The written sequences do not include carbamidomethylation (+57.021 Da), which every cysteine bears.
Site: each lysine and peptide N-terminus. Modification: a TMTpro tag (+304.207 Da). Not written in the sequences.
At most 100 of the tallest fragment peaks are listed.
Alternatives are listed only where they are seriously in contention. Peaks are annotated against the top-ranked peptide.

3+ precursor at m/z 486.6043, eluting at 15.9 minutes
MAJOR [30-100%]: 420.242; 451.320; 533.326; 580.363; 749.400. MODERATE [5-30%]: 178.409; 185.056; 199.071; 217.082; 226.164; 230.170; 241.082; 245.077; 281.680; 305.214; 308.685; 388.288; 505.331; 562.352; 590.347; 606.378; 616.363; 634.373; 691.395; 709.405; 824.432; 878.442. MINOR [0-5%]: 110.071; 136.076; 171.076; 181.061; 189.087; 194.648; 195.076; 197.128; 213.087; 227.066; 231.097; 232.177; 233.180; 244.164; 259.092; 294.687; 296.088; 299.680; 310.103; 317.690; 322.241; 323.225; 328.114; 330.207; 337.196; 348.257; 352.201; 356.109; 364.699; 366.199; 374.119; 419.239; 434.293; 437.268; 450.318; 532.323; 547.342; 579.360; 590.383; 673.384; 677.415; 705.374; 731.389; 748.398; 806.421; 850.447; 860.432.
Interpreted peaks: 451.320 (y1 +K) | 226.164 (y1^2) | 580.363 (y2 +E) | 709.405 (y3 +E) | 824.432 (y4 +D) | 420.242 (b1 +D) | 533.326 (b2 +L) | 634.373 (b3 +T) | 749.400 (b4 +D) | 878.442 (b5 +E) | 434.293 (y1-NH3) | 562.352 (y2-H2O) | 281.680 (y2-H2O^2) | 691.395 (y3-H2O) | 806.421 (y4-H2O) | 616.363 (b3-H2O) | 731.389 (b4-H2O) | 860.432 (b5-H2O) | 505.331 (a2) | 606.378 (a3) | 850.447 (a5) | 189.087 (int. TD-CO) | 199.071 (int. TD-H2O) | 217.082 (int. TD) | 227.066 (int. DE-H2O) | 231.097 (int. EE-CO) | 241.082 (int. EE-H2O) | 245.077 (int. DE) | 259.092 (int. EE) | 356.109 (int. DEE-H2O) | 374.119 (int. DEE) | 305.214 (intact tag)
Possible sequences: {"DLTDEEK": "secure, 99%"}
Chemical formula: C50[13C]14H106N10[15N]4O23; Theoretical neutral mass: 1456.7906 Da; Precursor mass error: +0.3 ppm; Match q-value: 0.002; Observed mass: 1456.791 Da; Residues the ladder does not order: none

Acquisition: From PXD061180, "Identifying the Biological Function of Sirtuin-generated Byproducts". Sample from Homo sapiens. Recorded for this sample: strain: HCT116; material: cell lysate; extract: soluble fraction after 48-58 °C heat gradient; multiplexed treatments: water control, O-acetyl-ADP-ribose, ADP-ribose, nicotinamide, NAD, AMP (1 mM each). For digestion, trypsin was used. Instrument and fragmentation method: Orbitrap Fusion Lumos, HCD.